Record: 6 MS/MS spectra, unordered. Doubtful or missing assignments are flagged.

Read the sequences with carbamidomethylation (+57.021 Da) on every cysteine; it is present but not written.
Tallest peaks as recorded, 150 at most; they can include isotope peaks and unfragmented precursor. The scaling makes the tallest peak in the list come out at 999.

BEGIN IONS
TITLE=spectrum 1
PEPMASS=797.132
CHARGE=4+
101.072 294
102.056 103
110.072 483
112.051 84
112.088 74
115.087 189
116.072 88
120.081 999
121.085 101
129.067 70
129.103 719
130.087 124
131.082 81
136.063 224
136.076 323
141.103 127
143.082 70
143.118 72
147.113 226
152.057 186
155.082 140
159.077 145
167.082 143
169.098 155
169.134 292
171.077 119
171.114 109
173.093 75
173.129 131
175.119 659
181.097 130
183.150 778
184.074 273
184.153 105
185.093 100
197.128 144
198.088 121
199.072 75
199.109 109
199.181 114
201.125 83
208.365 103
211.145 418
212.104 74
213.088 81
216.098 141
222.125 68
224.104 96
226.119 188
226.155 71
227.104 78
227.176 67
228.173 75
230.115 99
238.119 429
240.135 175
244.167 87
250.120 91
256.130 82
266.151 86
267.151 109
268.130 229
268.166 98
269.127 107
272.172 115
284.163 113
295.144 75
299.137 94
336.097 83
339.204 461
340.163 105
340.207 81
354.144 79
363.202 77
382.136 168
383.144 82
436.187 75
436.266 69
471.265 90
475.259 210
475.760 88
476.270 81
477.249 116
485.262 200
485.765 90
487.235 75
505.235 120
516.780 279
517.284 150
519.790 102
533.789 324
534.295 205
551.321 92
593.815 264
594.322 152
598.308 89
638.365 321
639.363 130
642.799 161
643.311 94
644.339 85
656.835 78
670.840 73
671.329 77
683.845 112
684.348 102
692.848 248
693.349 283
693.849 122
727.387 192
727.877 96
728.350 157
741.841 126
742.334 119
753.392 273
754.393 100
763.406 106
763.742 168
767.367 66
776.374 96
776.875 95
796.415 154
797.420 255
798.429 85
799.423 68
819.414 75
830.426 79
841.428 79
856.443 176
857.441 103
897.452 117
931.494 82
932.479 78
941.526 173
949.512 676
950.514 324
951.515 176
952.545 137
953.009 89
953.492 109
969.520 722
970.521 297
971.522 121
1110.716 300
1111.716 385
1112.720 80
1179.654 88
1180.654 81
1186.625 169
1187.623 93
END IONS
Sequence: KLGHSEFGLPIQSAAPS[Phospho]TPGT[Phospho]PVDSTFKR - 70%; or KLGHSEFGLPIQSAAPST[Phospho]PGT[Phospho]PVDSTFKR - 10%; or KLGHSEFGLPIQS[Phospho]AAPSTPGT[Phospho]PVDSTFKR - 5%
The site of the modification is ambiguous.
What each peak is (first sequence): 101.072 imm(Q) | 102.056 imm(E) | 110.072 imm(H) | 112.088 imm(R-NH3) | 120.081 imm(F) | 121.085 imm(F) 13C | 141.103 b3-H2O++ | 175.119 y1 | 212.104 internal-SAA-H2O | 230.115 internal-SAA | 238.119 internal-TPG-H2O | 240.135 internal-AAP | 256.130 internal-TPG | 268.166 internal-GLP | 336.097 internal-APS[Phospho] | 339.204 internal-PIQ | 340.207 internal-PIQ 13C | 354.144 internal-HSE | 436.266 b4 | 475.259 y8++ | 475.760 y8++ 13C | 485.262 b9++ | 485.765 b9++ 13C | 516.780 y9-H3PO4++ | 517.284 y9-H3PO4++ 13C | 533.789 b10++ | 534.295 b10++ 13C | 593.815 y11-H3PO4++ | 594.322 y11-H3PO4++ 13C | 638.365 y5 | 639.363 y5 13C | 642.799 y11++ | 644.339 y12-H3PO4++ | 753.392 y6 | 754.393 y6 13C | 776.374 y14-H3PO4++ | 776.875 y14-H3PO4++ 13C | 856.443 b8 | 857.441 b8 13C | 931.494 y8-H2O | 932.479 y8-NH3 | 941.526 a9 | 949.512 y8 | 950.514 y8 13C | 951.515 y8 13C2 | 969.520 b9 | 970.521 b9 13C | 971.522 b9 13C2 | 1179.654 b11 | 1180.654 b11 13C | 1186.625 y11-H3PO4 | 1187.623 y11-H3PO4 13C

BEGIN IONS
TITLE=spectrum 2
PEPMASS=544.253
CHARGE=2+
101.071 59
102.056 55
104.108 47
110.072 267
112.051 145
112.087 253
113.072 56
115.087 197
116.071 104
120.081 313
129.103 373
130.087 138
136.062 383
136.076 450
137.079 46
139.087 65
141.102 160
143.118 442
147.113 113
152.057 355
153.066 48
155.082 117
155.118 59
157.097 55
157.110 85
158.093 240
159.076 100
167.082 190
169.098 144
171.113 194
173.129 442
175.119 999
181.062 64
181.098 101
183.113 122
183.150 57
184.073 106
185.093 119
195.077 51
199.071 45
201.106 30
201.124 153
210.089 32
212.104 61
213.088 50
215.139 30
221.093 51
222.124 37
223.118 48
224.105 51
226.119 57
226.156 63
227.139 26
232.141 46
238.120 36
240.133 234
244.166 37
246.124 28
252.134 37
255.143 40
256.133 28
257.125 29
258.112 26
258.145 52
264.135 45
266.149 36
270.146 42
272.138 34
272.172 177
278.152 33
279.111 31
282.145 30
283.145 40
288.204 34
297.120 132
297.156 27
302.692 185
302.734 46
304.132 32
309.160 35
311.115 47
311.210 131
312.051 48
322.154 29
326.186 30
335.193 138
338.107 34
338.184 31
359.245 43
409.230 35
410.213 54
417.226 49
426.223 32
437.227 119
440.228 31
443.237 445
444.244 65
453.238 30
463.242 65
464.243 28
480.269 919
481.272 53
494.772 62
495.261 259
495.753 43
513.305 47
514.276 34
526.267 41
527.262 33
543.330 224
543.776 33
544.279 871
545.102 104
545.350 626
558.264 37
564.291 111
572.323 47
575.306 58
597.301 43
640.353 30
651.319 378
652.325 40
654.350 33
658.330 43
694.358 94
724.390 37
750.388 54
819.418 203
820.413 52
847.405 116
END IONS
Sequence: AVS[Phospho]VSFQNR - 98%
What each peak is: 101.071 imm(Q) | 112.087 imm(R-NH3) | 120.081 imm(F) | 143.118 a2 | 157.110 y1-H2O | 158.093 y1-NH3 | 171.113 b2 | 175.119 y1 | 240.133 b3-H3PO4 | 272.138 y2-NH3 | 338.107 b3 | 410.213 y7-H3PO4++ | 417.226 y3 | 495.261 parent-H3PO4++ | 564.291 y4 | 651.319 y5 | 652.325 y5 13C | 750.388 y6 | 819.418 y7-H3PO4

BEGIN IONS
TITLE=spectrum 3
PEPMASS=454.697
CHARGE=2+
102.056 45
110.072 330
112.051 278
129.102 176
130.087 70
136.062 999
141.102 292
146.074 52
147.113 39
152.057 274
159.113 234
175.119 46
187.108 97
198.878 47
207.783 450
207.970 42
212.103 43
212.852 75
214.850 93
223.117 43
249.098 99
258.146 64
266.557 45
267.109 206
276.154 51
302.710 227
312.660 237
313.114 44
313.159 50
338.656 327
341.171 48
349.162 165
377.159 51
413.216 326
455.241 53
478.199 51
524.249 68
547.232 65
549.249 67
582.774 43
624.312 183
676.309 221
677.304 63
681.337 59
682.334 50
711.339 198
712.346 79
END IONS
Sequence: VST[Phospho]QHEK - 99%
What each peak is: 102.056 imm(E) | 110.072 imm(H) | 129.102 y1-H2O | 130.087 y1-NH3 | 147.113 y1 | 159.113 a2 | 187.108 b2 | 258.146 y2-H2O | 276.154 y2 | 312.660 y5-H3PO4++ | 313.159 y5-H3PO4++ 13C | 413.216 y3 | 524.249 y4-NH3 | 624.312 y5-H3PO4 | 711.339 y6-H3PO4 | 712.346 y6-H3PO4 13C

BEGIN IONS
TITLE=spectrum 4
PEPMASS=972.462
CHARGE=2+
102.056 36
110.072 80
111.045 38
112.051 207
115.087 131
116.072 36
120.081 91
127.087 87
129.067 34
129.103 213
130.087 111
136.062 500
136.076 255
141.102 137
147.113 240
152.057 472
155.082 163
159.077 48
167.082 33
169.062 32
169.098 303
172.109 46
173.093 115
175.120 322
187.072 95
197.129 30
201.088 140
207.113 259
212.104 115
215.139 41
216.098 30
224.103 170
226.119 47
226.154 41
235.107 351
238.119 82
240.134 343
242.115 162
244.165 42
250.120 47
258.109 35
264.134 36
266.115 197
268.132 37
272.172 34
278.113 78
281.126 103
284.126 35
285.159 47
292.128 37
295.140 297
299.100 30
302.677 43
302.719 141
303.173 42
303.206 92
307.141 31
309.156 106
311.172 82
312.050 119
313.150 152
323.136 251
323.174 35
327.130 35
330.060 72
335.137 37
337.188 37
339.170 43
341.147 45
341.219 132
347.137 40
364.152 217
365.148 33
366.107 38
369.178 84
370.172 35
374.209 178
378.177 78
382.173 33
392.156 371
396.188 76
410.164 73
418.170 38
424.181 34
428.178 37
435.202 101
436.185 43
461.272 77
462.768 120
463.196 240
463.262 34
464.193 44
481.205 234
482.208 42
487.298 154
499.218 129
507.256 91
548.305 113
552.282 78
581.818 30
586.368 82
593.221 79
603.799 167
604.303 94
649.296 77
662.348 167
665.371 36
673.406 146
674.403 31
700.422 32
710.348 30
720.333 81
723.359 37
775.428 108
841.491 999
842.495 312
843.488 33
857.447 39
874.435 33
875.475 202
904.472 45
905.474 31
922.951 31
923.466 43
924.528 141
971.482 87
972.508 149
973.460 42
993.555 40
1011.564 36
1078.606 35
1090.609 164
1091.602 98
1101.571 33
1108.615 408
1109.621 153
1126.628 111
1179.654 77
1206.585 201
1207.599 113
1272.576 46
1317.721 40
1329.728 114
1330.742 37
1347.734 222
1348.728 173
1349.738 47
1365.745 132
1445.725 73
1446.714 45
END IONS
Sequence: EGPGSAPAAPST[Phospho]PASVIAQR - 98%
What each peak is: 102.056 a1 | 159.077 a2 | 169.062 b2-H2O | 175.120 y1 | 187.072 b2 | 212.104 internal-GPG | 216.098 internal-GSA | 224.103 internal-PGS-H2O | 240.134 internal-APA | 242.115 internal-PGS | 266.115 b3-H2O | 284.126 b3 | 303.173 y2 | 311.172 internal-APAA | 313.150 a4 | 323.136 b4-H2O | 337.188 internal-PAAP | 341.147 b4 | 366.107 internal-PST[Phospho] | 374.209 y3 | 410.164 b5-H2O | 428.178 b5 | 481.205 b6-H2O | 482.208 b6-H2O 13C | 487.298 y4 | 499.218 b6 | 586.368 y5 | 603.799 y11++ | 604.303 y11++ 13C | 649.296 b8-H2O | 673.406 y6 | 674.403 y6 13C | 720.333 b9-H2O | 723.359 y14++ | 841.491 y8 | 842.495 y8 13C | 923.466 parent-H3PO4++ | 924.528 y9-H3PO4 | 1011.564 y10-H3PO4 | 1108.615 y11-H3PO4 | 1109.621 y11-H3PO4 13C | 1179.654 y12-H3PO4 | 1206.585 y11 | 1347.734 y14-H3PO4 | 1348.728 y14-H3PO4 13C | 1349.738 y14-H3PO4 13C2 | 1445.725 y14

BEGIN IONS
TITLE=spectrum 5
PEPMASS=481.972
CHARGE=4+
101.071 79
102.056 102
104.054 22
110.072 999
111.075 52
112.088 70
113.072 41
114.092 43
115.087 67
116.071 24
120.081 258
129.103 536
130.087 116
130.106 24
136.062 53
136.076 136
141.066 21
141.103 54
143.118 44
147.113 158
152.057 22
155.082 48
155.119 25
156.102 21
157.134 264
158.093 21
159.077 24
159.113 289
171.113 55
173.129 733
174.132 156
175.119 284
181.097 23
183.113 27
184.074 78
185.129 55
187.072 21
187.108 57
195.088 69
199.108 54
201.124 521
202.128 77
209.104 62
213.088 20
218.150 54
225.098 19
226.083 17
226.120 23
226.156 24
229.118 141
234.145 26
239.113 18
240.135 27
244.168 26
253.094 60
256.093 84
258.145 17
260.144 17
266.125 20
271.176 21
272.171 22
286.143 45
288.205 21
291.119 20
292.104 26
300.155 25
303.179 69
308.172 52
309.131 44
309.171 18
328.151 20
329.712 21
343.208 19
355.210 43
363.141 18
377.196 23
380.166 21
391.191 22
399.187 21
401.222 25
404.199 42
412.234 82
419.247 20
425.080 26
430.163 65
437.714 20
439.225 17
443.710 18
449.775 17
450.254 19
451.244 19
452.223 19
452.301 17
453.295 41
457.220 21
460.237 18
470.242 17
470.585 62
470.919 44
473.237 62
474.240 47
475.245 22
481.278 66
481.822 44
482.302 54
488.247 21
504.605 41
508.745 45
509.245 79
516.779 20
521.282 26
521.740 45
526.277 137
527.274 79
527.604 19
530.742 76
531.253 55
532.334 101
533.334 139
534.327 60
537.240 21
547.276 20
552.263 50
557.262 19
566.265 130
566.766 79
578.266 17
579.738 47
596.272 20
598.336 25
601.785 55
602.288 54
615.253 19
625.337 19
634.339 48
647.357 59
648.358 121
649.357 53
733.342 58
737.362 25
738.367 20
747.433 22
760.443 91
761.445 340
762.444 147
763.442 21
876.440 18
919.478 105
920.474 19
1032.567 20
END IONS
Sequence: GES[Phospho]PSRHPTEAAVNGHAK - 90%; or GESPS[Phospho]RHPTEAAVNGHAK - 5%
The site of the modification is ambiguous.
What each peak is (first sequence): 102.056 imm(E) | 110.072 imm(H) | 111.075 imm(H) 13C | 112.088 imm(R-NH3) | 129.103 y1-H2O | 130.087 y1-NH3 | 130.106 y1-H2O 13C | 147.113 y1 | 159.077 a2 | 187.072 b2 | 201.124 y2-NH3 | 202.128 y2-NH3 13C | 218.150 y2 | 256.093 b3-H3PO4 | 266.125 internal-GHA | 309.131 internal-NGH | 328.151 internal-PTE | 355.210 y3 | 380.166 internal-NGHA | 399.187 internal-PTEA | 412.234 y4 | 509.245 y5-NH3 | 526.277 y5 | 530.742 b10-H3PO4++ | 566.265 b11-H3PO4++ | 566.766 b11-H3PO4++ 13C | 579.738 b10++ | 596.272 b6-H3PO4 | 601.785 b12-H3PO4++ | 602.288 b12-H3PO4++ 13C | 615.253 b11++ | 625.337 y6 | 733.342 b7-H3PO4

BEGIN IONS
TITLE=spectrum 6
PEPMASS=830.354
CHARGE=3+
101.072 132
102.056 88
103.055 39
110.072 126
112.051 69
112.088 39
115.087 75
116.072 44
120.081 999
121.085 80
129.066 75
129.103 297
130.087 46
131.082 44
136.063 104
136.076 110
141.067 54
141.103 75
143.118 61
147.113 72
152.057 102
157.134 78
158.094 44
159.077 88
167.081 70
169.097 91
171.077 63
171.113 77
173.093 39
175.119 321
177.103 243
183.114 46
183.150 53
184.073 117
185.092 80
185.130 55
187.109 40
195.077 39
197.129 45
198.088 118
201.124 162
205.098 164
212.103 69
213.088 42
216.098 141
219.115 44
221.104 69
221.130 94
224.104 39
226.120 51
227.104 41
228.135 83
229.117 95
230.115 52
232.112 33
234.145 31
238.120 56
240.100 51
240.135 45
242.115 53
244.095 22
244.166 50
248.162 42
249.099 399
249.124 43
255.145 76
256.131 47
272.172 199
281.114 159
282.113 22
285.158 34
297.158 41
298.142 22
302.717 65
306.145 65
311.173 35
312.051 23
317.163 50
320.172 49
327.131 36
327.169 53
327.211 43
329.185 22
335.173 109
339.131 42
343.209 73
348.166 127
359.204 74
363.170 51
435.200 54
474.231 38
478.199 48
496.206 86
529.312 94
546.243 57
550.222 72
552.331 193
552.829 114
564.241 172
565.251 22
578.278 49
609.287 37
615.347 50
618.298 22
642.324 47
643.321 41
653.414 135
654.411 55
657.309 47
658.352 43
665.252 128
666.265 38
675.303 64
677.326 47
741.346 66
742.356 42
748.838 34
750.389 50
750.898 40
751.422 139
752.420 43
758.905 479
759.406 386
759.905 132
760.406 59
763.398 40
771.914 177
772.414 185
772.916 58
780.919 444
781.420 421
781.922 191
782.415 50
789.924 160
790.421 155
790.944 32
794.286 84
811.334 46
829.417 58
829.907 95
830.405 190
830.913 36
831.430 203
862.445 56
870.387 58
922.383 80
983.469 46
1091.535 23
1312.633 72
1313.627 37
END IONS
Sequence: RYDDDEKSVS[Phospho]TAFASQIGTGFD - 35%; or RYDDDEKSVST[Phospho]AFASQIGTGFD - 20%; or RYDDDEKS[Phospho]VSTAFASQIGTGFD - 15%; or RYDDDEKSVSTAFAS[Phospho]QIGTGFD - 15%; or something unlisted - 15%
The site of the modification is ambiguous.
What each peak is (first sequence): 101.072 imm(Q) | 102.056 imm(E) | 112.088 imm(R-NH3) | 120.081 imm(F) | 121.085 imm(F) 13C | 136.076 imm(Y) | 281.114 y2 | 320.172 b2 | 435.200 b3 | 478.199 y5-H2O | 496.206 y5 | 546.243 b9-NH3++ | 550.222 b4 | 609.287 y6 | 665.252 b5 | 675.303 b12-H3PO4++ | 748.838 b13-H3PO4++ | 794.286 b6 | 922.383 b7

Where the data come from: The sample analysed here came from Neurospora crassa. Digestion of the proteins employed trypsin. These spectra were measured on Q Exactive.